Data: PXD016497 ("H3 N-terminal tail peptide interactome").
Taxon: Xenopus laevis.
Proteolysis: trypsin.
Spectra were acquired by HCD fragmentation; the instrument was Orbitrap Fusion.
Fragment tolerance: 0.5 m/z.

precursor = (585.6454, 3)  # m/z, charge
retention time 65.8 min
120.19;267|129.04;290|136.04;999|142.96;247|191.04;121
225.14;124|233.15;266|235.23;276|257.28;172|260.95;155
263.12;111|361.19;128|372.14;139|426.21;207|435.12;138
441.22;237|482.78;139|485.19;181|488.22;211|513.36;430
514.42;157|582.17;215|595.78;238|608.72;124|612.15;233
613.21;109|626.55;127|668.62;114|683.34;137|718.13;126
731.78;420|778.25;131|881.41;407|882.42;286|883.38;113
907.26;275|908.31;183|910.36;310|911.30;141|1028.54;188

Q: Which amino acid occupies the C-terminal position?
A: K = lysine.

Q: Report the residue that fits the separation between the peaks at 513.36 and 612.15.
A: The gap comes to 98.79. The residue that fits is valine (V), residue mass 99.07.

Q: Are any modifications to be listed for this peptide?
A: Yes, it is modified: acetylation on the N-terminus.

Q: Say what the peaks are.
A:
m/z 513.36: y4+
m/z 257.28: y4++
m/z 612.15: y5+
m/z 881.41: y8+
m/z 441.22: y8++
m/z 683.34: y12++
m/z 731.78: y13++
m/z 129.04: y1-H2O+
m/z 372.14: b3-H2O+
m/z 485.19: b4-H2O+
m/z 1028.54: y9+ or b9+
m/z 120.19: immonium F
m/z 136.04: immonium Y
m/z 514.42: y4+ iso1
m/z 613.21: y5+ iso1
m/z 882.42: y8+ iso1

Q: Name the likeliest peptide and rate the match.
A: [Acetyl]-SYPLSHFPGDVPLRK 99%

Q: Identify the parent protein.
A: Deacetylase sirtuin-type domain-containing protein (XELAEV_18016856mg, A0A974HSF1), residues 2 to 16.

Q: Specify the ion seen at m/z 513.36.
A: The ion y4+ gives the peak at m/z 513.36; it corresponds to the last 4 residues (PLRK), charge 1+.

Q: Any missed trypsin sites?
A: The count is 1, after R14.